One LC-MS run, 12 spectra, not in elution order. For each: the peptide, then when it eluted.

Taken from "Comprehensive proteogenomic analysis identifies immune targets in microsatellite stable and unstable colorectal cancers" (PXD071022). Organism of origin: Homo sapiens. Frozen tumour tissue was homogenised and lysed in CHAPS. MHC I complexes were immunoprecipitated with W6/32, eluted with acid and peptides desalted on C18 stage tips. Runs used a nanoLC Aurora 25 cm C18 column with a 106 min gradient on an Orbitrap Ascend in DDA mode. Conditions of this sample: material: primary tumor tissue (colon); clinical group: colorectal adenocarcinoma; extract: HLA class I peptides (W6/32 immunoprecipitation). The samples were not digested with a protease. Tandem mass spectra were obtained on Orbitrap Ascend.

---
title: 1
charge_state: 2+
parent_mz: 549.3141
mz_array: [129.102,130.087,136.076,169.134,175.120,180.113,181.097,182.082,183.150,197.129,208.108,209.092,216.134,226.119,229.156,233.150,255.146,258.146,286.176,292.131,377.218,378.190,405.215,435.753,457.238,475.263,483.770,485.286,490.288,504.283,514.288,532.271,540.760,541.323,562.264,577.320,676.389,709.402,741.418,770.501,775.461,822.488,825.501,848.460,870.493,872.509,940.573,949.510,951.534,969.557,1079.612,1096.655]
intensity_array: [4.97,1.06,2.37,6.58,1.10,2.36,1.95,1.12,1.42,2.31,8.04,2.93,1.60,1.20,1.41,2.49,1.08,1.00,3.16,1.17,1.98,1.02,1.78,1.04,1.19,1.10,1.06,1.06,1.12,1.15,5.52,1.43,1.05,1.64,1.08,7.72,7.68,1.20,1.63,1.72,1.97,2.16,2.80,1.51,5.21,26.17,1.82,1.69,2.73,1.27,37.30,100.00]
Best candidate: QPPVVSKETL [very high]
What each peak is: 233.150 -> y2, 490.288 -> y4, 577.320 -> y5, 676.389 -> y6, 775.461 -> y7, 872.509 -> y8, 969.557 -> y9, 485.286 -> y9++, 226.119 -> b2, 483.770 -> b9++, 208.108 -> b2-H2O, 209.092 -> b2-NH3, 405.215 -> b4-NH3, 504.283 -> b5-NH3, 848.460 -> b8-NH3, 949.510 -> b9-NH3, 286.176 -> internal VVS
tR = 47.1 min

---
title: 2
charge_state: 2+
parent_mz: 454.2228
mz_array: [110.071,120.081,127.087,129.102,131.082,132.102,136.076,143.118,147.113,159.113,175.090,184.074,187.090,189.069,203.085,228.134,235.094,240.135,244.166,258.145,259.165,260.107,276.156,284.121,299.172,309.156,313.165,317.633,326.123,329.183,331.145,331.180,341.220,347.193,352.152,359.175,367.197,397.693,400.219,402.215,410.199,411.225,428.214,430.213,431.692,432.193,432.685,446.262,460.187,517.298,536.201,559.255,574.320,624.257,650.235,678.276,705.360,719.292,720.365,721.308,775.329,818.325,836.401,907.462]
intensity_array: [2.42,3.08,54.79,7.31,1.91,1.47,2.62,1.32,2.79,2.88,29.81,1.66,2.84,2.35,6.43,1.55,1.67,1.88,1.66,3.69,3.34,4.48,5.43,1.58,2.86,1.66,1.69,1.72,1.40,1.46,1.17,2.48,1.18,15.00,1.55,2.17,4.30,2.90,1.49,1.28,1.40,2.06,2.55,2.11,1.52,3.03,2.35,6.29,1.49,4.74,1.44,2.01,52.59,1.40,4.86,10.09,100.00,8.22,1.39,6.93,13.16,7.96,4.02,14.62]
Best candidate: AMMGAVAEK [very high]
What each peak is: 147.113 -> y1, 276.156 -> y2, 347.193 -> y3, 446.262 -> y4, 517.298 -> y5, 574.320 -> y6, 705.360 -> y7, 836.401 -> y8, 203.085 -> b2, 129.102 -> y1-H2O, 258.145 -> y2-H2O, 329.183 -> y3-H2O, 175.090 -> a2, 189.069 -> internal MG, 228.134 -> internal GAV, 260.107 -> internal MGA, 299.172 -> internal GAVA, 359.175 -> internal MGAV
tR = 32.9 min

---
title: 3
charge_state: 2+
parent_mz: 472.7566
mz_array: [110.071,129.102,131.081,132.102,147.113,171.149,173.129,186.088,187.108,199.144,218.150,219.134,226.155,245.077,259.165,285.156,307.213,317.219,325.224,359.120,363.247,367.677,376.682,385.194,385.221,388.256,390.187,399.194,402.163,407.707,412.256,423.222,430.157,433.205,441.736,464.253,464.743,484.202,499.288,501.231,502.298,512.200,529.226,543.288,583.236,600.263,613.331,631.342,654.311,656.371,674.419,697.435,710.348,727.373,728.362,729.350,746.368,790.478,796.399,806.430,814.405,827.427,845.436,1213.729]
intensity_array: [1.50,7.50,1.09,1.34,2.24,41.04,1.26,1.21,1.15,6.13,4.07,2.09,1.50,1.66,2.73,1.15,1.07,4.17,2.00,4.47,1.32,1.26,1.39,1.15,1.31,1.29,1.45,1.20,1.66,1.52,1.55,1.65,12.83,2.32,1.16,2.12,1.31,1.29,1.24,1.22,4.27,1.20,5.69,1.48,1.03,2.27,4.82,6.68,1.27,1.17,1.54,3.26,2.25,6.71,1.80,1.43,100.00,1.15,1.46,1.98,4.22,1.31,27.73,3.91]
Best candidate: VVDENAVAK [very high]
What each peak is: 147.113 -> y1, 218.150 -> y2, 317.219 -> y3, 388.256 -> y4, 502.298 -> y5, 631.342 -> y6, 746.368 -> y7, 845.436 -> y8, 423.222 -> y8++, 199.144 -> b2, 129.102 -> y1-H2O, 613.331 -> y6-H2O, 728.362 -> y7-H2O, 827.427 -> y8-H2O, 171.149 -> a2, 186.088 -> internal NA, 245.077 -> internal DE, 285.156 -> internal NAV, 359.120 -> internal DEN, 430.157 -> internal DENA
Probable co-eluting peptide: KPVSSNNSL [z=2] - 132.102 -> y1, 219.134 -> y2, 226.155 -> b2, 325.224 -> b3, 412.256 -> b4, 499.288 -> b5, 727.373 -> b7, 814.405 -> b8
tR = 20.4 min

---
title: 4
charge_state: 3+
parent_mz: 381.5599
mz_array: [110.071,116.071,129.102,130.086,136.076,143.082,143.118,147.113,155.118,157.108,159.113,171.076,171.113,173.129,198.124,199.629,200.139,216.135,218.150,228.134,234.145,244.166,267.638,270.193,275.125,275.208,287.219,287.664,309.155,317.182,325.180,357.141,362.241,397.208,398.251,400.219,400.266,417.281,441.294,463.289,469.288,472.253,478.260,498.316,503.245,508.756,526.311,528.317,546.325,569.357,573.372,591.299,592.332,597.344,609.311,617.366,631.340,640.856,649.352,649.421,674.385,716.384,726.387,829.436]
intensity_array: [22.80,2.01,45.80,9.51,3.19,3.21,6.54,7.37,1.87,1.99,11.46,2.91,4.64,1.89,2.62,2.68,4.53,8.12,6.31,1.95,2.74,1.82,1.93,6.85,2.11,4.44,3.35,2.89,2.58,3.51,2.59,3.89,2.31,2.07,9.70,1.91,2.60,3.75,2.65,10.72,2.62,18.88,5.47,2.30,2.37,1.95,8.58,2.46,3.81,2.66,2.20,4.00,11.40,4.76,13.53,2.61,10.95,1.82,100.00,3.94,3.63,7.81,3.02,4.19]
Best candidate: RIQAGAEAKAK [very high]
What each peak is: 147.113 -> y1, 218.150 -> y2, 417.281 -> y4, 546.325 -> y5, 617.366 -> y6, 674.385 -> y7, 270.193 -> b2, 398.251 -> b3, 199.629 -> b3++, 469.288 -> b4, 526.311 -> b5, 597.344 -> b6, 726.387 -> b7, 129.102 -> y1-H2O, 130.086 -> y1-NH3, 200.139 -> y2-H2O, 528.317 -> y5-H2O, 441.294 -> a4, 498.316 -> a5, 569.357 -> a6
tR = 9.9 min

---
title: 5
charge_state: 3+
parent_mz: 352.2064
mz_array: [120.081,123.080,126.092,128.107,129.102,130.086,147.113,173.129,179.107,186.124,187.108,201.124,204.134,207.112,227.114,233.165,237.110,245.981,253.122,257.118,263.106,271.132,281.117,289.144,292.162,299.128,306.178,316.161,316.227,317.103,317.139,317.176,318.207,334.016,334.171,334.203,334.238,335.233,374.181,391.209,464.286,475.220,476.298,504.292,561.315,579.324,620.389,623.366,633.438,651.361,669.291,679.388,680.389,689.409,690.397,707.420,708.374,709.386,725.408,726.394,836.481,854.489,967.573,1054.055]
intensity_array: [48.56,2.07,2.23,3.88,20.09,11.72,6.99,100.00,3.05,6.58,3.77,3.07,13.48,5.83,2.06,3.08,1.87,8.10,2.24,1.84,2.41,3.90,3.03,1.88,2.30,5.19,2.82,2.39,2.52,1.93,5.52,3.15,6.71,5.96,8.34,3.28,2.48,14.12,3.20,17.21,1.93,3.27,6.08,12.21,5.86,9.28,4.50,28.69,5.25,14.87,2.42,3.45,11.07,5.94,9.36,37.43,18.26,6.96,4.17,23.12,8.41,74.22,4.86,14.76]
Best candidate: SLFSRLFGK [very high]
What each peak is: 147.113 -> y1, 204.134 -> y2, 464.286 -> y4, 620.389 -> y5, 707.420 -> y6, 854.489 -> y7, 967.573 -> y8, 201.124 -> b2, 129.102 -> y1-H2O, 130.086 -> y1-NH3, 186.124 -> y2-H2O, 187.108 -> y2-NH3, 689.409 -> y6-H2O, 690.397 -> y6-NH3, 836.481 -> y7-H2O, 173.129 -> a2, 391.209 -> internal FSR, 504.292 -> internal LFSR, 120.081 -> immonium F
tR = 105.6 min

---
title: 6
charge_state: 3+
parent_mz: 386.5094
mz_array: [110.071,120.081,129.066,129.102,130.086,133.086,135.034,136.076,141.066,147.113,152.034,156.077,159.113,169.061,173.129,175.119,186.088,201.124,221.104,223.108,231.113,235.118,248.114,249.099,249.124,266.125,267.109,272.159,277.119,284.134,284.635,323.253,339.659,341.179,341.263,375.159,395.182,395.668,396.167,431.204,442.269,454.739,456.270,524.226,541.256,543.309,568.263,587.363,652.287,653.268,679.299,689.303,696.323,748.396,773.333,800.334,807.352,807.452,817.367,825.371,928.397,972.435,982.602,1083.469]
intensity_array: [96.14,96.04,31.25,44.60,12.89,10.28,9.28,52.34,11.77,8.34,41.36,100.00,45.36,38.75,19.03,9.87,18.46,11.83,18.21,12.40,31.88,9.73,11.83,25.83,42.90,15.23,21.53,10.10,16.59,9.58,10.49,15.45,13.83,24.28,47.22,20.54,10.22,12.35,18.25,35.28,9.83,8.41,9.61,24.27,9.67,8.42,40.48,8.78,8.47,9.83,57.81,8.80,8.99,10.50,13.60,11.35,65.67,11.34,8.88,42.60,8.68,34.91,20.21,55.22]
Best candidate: GQFEQHFQH [very high]
What each peak is: 156.077 -> y1, 284.134 -> y2, 431.204 -> y3, 568.263 -> y4, 284.635 -> y4++, 696.323 -> y5, 825.371 -> y6, 972.435 -> y7, 186.088 -> b2, 266.125 -> y2-H2O, 267.109 -> y2-NH3, 679.299 -> y5-NH3, 807.352 -> y6-H2O, 1083.469 -> y8-NH3, 169.061 -> b2-NH3, 249.124 -> internal FE-CO, 277.119 -> internal FE, 541.256 -> internal QHFQ, 110.071 -> immonium H, 120.081 -> immonium F
tR = 34.6 min

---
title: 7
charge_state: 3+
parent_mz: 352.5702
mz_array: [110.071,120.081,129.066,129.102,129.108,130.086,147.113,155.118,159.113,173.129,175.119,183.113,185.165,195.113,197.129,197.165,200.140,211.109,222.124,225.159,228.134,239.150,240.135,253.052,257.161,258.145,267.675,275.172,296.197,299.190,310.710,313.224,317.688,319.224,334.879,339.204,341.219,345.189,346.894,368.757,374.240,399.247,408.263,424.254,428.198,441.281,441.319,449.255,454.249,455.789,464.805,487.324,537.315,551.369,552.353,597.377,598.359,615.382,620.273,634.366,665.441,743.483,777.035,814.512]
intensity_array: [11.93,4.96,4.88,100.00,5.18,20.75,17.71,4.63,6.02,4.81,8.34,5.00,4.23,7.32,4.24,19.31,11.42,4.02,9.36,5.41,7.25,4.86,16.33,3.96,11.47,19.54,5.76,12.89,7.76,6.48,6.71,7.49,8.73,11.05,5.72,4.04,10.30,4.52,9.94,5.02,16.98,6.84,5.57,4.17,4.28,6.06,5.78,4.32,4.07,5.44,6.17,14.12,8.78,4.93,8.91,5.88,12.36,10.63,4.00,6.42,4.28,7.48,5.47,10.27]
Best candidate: KIAKQIVQK [very high]
What each peak is: 147.113 -> y1, 275.172 -> y2, 374.240 -> y3, 487.324 -> y4, 615.382 -> y5, 743.483 -> y6, 814.512 -> y7, 313.224 -> b3, 441.319 -> b4, 129.102 -> y1-H2O, 130.086 -> y1-NH3, 257.161 -> y2-H2O, 258.145 -> y2-NH3, 598.359 -> y5-NH3, 399.247 -> y7-NH3++, 455.789 -> y8-NH3++, 225.159 -> b2-NH3, 296.197 -> b3-NH3, 551.369 -> b5-H2O, 552.353 -> b5-NH3, 665.441 -> b6-NH3, 346.894 -> parent-NH3+++, 341.219 -> internal QIV, 441.281 -> internal IAKQ
tR = 13.6 min

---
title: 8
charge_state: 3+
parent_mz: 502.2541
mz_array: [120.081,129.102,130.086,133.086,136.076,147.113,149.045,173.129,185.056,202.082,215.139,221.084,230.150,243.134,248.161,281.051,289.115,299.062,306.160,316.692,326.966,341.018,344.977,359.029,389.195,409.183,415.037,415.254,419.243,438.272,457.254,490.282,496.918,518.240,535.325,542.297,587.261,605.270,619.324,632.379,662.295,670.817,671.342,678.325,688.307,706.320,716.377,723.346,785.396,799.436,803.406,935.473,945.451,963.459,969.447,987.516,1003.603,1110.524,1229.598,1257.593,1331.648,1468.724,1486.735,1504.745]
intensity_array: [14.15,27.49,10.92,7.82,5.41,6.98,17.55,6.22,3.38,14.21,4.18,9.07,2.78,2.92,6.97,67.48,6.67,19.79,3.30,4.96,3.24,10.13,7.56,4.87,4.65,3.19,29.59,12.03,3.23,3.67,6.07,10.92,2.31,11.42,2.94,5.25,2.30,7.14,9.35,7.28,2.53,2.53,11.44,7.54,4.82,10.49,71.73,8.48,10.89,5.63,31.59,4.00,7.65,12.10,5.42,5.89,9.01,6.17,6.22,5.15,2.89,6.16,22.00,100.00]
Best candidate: RTMESTKEFFTK [very high]
What each peak is: 147.113 -> y1, 248.161 -> y2, 542.297 -> y4, 671.342 -> y5, 799.436 -> y6, 987.516 -> y8, 389.195 -> b3, 518.240 -> b4, 605.270 -> b5, 706.320 -> b6, 963.459 -> b8, 1110.524 -> b9, 1257.593 -> b10, 129.102 -> y1-H2O, 130.086 -> y1-NH3, 230.150 -> y2-H2O, 1229.598 -> y10-H2O, 587.261 -> b5-H2O, 688.307 -> b6-H2O, 945.451 -> b8-H2O, 670.817 -> b11-H2O++, 678.325 -> a6, 1504.745 -> parent, 120.081 -> immonium F
Probable co-eluting peptide: SNSPEALRM [z=2] - 202.082 -> b2, 289.115 -> b3, 306.160 -> y2, 419.243 -> y3, 490.282 -> y4, 619.324 -> y5, 716.377 -> y6, 803.406 -> y7
tR = 47.2 min

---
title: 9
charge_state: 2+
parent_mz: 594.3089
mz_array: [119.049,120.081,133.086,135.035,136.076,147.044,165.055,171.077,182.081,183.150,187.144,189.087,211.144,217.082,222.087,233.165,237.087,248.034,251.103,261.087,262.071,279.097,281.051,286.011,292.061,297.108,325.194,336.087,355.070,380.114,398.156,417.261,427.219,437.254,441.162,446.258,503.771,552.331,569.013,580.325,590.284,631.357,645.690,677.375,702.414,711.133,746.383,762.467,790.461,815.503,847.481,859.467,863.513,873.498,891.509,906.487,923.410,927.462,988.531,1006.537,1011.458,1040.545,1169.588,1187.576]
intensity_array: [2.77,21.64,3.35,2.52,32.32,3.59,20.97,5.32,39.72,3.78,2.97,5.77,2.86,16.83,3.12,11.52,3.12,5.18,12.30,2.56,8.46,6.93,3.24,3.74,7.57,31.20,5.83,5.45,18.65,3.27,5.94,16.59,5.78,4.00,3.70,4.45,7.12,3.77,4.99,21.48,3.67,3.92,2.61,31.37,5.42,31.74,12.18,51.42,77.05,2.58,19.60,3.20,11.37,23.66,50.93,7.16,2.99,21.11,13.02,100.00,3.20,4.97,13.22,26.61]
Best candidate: FLRYPLTDY [very high]
What each peak is: 182.081 -> y1, 297.108 -> y2, 398.156 -> y3, 927.462 -> y7, 1040.545 -> y8, 417.261 -> b3, 580.325 -> b4, 677.375 -> b5, 790.461 -> b6, 891.509 -> b7, 446.258 -> b7++, 1006.537 -> b8, 503.771 -> b8++, 279.097 -> y2-H2O, 590.284 -> y5-H2O, 873.498 -> b7-H2O, 437.254 -> b7-H2O++, 988.531 -> b8-H2O, 233.165 -> a2, 552.331 -> a4, 762.467 -> a6, 863.513 -> a7, 183.150 -> internal PL-CO, 189.087 -> internal TD-CO, 211.144 -> internal PL, 217.082 -> internal TD, 427.219 -> internal PLTD, 120.081 -> immonium F, 136.076 -> immonium Y
tR = 87.6 min

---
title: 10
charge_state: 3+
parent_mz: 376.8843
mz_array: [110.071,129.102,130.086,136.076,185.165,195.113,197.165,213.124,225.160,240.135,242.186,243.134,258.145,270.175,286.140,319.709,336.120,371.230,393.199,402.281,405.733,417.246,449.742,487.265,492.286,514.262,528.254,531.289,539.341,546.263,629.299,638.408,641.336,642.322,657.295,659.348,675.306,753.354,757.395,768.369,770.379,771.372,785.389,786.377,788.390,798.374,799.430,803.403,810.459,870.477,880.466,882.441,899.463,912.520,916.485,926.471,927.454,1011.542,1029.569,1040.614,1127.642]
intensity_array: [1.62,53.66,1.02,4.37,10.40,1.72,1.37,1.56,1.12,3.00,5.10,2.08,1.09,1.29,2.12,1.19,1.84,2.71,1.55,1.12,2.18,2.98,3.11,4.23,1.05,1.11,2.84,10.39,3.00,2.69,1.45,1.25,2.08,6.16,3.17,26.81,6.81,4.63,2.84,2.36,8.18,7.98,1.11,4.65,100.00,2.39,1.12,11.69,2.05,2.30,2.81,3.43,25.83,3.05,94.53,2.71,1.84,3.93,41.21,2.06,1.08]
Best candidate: VIKEQNREL [very high]
What each peak is: 417.246 -> y3, 531.289 -> y4, 659.348 -> y5, 788.390 -> y6, 916.485 -> y7, 1029.569 -> y8, 243.134 -> y2-H2O, 514.262 -> y4-NH3, 641.336 -> y5-H2O, 642.322 -> y5-NH3, 770.379 -> y6-H2O, 899.463 -> y7-NH3, 449.742 -> y7-H2O++, 185.165 -> a2, 240.135 -> internal KE-H2O, 242.186 -> internal IK, 258.145 -> internal KE, 371.230 -> internal IKE, 528.254 -> internal EQNR
Probable co-eluting peptide: GVYGDVHRVK [z=3] - 402.281 -> y3, 539.341 -> y4, 638.408 -> y5, 810.459 -> y7
tR = 25.4 min

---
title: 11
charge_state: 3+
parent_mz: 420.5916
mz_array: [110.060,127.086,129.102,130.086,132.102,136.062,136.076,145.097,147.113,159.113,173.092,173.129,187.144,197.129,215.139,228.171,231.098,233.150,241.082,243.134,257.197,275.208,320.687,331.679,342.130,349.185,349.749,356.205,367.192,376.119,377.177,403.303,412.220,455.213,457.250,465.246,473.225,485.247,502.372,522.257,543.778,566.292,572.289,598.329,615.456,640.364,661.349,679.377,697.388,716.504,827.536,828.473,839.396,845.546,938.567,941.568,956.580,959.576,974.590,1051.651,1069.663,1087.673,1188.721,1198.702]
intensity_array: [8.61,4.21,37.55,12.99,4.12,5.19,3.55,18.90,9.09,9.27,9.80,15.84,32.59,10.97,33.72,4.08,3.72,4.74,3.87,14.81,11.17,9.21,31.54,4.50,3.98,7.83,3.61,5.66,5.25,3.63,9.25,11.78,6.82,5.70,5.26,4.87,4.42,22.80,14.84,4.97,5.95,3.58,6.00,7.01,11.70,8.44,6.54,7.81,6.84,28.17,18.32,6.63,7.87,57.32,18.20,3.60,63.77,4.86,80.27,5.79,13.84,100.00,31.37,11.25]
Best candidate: ATLEETLVKKK [very high]
What each peak is: 147.113 -> y1, 275.208 -> y2, 403.303 -> y3, 502.372 -> y4, 615.456 -> y5, 716.504 -> y6, 845.546 -> y7, 974.590 -> y8, 1087.673 -> y9, 1188.721 -> y10, 173.092 -> b2, 129.102 -> y1-H2O, 130.086 -> y1-NH3, 257.197 -> y2-H2O, 349.749 -> y6-H2O++, 827.536 -> y7-H2O, 956.580 -> y8-H2O, 1069.663 -> y9-H2O, 145.097 -> a2, 187.144 -> internal TL-CO, 197.129 -> internal TL-H2O, 215.139 -> internal TL, 228.171 -> internal VK, 231.098 -> internal ET, 243.134 -> internal LE, 473.225 -> internal TLEE
tR = 41.1 min

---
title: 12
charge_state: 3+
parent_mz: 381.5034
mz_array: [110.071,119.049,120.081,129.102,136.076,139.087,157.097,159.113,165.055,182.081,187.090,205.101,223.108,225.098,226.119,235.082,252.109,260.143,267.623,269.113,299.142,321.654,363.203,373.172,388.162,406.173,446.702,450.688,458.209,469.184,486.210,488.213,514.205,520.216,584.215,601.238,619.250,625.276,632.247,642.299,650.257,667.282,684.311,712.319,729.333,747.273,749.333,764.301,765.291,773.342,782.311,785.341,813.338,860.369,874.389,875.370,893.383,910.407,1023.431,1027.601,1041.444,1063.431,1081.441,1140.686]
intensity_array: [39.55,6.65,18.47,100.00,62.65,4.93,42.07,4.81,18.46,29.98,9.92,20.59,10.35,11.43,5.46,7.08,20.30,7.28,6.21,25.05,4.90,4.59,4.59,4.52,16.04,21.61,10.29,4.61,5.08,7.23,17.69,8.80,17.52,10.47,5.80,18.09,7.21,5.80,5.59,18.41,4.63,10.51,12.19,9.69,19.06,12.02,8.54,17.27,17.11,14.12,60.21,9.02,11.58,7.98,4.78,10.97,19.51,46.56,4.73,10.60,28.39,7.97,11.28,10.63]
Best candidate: TMKDFNHSY [very high]
What each peak is: 182.081 -> y1, 269.113 -> y2, 406.173 -> y3, 520.216 -> y4, 667.282 -> y5, 782.311 -> y6, 910.407 -> y7, 1041.444 -> y8, 874.389 -> b7, 388.162 -> y3-H2O, 650.257 -> y5-NH3, 764.301 -> y6-H2O, 765.291 -> y6-NH3, 893.383 -> y7-NH3, 446.702 -> y7-H2O++, 1023.431 -> y8-H2O, 458.209 -> b4-H2O, 205.101 -> a2, 225.098 -> internal HS, 252.109 -> internal NH, 260.143 -> internal MK, 486.210 -> internal FNHS, 514.205 -> internal DFNH, 110.071 -> immonium H, 120.081 -> immonium F, 136.076 -> immonium Y
tR = 38.1 min